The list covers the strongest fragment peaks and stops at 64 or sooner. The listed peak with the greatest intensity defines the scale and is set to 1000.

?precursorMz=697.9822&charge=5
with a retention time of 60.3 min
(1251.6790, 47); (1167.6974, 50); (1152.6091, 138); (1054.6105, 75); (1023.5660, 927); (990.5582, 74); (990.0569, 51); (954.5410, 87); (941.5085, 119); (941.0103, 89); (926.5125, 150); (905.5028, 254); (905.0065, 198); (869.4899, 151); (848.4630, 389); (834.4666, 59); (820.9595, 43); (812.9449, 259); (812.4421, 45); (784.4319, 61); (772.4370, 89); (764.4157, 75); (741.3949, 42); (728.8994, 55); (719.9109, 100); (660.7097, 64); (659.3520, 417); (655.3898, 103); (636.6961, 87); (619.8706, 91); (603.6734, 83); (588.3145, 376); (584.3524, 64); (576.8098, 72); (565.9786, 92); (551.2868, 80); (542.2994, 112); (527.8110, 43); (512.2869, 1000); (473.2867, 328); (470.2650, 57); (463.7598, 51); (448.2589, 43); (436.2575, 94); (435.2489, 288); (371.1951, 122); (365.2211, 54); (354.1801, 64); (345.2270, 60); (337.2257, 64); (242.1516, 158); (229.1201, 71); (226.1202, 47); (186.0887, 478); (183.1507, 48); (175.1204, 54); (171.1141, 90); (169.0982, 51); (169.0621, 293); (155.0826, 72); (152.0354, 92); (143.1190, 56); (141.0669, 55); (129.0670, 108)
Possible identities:
1) GQPAPQPLHTLVLAAEEGALVAAVEPGPLADGAAVR (90%)
Modifications: none | Molecular formula: C155H253N43O48 | Backbone bonds with an ion: 14 of 35 | From protein: Interleukin-17 receptor A (IL17RA, Q96F46) | Residues: 658-693 | Organism: Homo sapiens | Observed mass: 3484.875 Da | Order taken from the database: G1-Q2, P3-A4, P5-A19, L20-A23, G32-A33, A34-V35
What each peak is: 512.29 [y11++] | 1023.57 [y11] | 186.09 [b2] | 659.35 [y7] | 588.31 [y6] | 473.29 [y5] | 169.06 [b2-NH3] | 435.25 [y9++] | 242.15 [internal GAL] | 869.49 [y9] | 926.51 [y10] | 1152.61 [y12] | 371.20 [internal EGAL] | 941.51 [b19++ 13C] | 129.07 [internal GA] | 436.26 [internal PQPL] | 171.11 [internal VA] | 772.44 [y8] | 941.01 [b19++] | 551.29 [internal PGPLAD] | 576.81 [y12++] | 155.08 [internal PG] | 229.12 [internal VE] | 354.18 [b4] | 345.23 [y3] | 143.12 [internal VA-CO] | 365.22 [internal PGPL] | 175.12 [y1] | 169.10 [internal PA] | 463.76 [y10++] | 1251.68 [y13] | 226.12 [internal QP]

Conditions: Biological source: Homo sapiens. Enzymatic digestion was performed using trypsin. Fragment ions were generated by HCD.